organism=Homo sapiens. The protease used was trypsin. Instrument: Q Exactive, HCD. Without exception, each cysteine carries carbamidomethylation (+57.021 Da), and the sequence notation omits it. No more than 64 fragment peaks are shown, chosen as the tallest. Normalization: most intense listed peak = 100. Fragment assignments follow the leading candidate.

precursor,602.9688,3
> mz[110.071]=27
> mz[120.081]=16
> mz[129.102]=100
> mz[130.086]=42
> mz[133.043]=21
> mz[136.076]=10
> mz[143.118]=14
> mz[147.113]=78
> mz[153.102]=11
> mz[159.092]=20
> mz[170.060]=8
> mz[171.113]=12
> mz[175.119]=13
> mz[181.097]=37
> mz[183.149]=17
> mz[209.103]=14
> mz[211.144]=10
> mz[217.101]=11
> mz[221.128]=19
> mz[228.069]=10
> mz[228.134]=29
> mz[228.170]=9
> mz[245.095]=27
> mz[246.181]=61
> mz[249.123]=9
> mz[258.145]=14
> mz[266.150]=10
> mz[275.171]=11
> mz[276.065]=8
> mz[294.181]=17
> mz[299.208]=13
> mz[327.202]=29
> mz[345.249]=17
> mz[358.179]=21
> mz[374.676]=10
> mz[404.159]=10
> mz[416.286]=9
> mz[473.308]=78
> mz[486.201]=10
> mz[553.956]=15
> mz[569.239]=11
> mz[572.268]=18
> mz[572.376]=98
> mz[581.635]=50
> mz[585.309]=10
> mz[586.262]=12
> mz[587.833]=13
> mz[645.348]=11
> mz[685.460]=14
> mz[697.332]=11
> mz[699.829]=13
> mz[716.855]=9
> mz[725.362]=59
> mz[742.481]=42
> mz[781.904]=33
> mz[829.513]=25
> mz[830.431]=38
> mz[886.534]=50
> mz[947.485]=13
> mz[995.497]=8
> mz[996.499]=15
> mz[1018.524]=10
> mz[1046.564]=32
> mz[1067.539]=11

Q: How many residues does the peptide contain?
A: Residues: 17.

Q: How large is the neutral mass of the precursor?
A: Mass (neutral) 1805.885 Da, computed as (m/z − 1.00728) × 3.

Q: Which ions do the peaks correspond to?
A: 129.10 is y1-H2O | 572.38 is y6 | 473.31 is y5 | 147.11 is y1 | 246.18 is y2 | 725.36 is y14 2+ | 886.53 is y10 | 581.64 is precursor-CH4SO 3+ | 742.48 is y8 | 130.09 is y1-NH3 | 830.43 is y16 2+ | 181.10 is b2-CH4SO | 781.90 is y15 2+ | 1046.56 is y11 | 327.20 is internal GIVG | 228.13 is internal VGA | 245.10 is b2 | 829.51 is y9 | 133.04 is C(cam) immonium | 358.18 is b3 | 345.25 is y3 | 183.15 is internal PL-CO | 294.18 is b3-CH4SO | 553.96 is y16 3+ | 258.15 is internal SGI | 143.12 is internal GI-CO | 685.46 is y7 | 587.83 is y12 2+ | 171.11 is internal GI | 569.24 is b5-CH4SO | 217.10 is a2 | 645.35 is y13 2+ | 697.33 is b6-CH4SO | 211.14 is internal PL | 486.20 is internal PLCD | 404.16 is internal CDK | 716.86 is y14-NH3 2+ | 228.17 is y2-H2O | 416.29 is y4 | 276.07 is internal CD

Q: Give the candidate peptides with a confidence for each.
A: M(ox)PLCDKCGSGIVGAVVK (secure)